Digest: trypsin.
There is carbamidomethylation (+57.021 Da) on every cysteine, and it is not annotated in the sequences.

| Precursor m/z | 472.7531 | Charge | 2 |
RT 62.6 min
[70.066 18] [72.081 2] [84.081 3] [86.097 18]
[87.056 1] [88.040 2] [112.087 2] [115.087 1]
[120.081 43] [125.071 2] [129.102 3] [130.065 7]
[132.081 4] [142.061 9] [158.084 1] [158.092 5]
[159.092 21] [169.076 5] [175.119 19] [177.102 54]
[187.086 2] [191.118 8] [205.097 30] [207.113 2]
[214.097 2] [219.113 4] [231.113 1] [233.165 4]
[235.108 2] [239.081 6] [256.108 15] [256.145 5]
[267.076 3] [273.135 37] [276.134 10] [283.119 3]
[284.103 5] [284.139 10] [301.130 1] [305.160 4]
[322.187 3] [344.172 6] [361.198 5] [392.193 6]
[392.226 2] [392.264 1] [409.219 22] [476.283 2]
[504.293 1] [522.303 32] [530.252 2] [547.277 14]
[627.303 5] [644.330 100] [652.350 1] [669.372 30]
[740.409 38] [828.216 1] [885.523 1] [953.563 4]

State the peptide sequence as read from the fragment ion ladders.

The precursor's neutral mass is 943.492 Da, given m/z 472.7531 and charge 2+.

In the y series, reading runs from the C-terminus and begins at water plus a proton (19.018):
y1 175.119: +156.101 = R
y2 322.187: +147.068 = F
y3 409.219: +87.032 = S
y4 522.303: +113.084 = L/I
y5 669.372: +147.069 = F
y6 740.409: +71.037 = A
Whole peptide (MH+) minus the last y ion: 204.09 = a gap (could be F + G, in either order)

From a start of one proton (1.007), the b ions read from the N-terminal end:
b2 205.097: +204.090 = a gap (could be F + G, in either order)
b3 276.134: +71.037 = A

The steps fix {204.090}AFLSFR, where a mass stands for residues that they leave open. I and L are not distinguished.

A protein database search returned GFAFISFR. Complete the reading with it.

204.090 = GF (calculated 204.090)
Calculated mass 943.492 Da; observed 943.492 Da.

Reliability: 99%
What each peak is:
a2+: 177.10
F immonium: 120.08
y6+: 740.41
y4+: 522.30
b2+: 205.10
y5+: 669.37
y3+: 409.22
y1+: 175.12
L/I immonium: 86.10
b3+: 276.13
FA-CO internal: 191.12
y3-NH3+: 392.19
y1-NH3+: 158.09
FA internal: 219.11
y2-NH3+: 305.16
y2+: 322.19
b2-H2O+: 187.09
R-NH3 immonium: 112.09
SF-CO internal: 207.11
SF internal: 235.11
y4-H2O+: 504.29
y5-NH3+: 652.35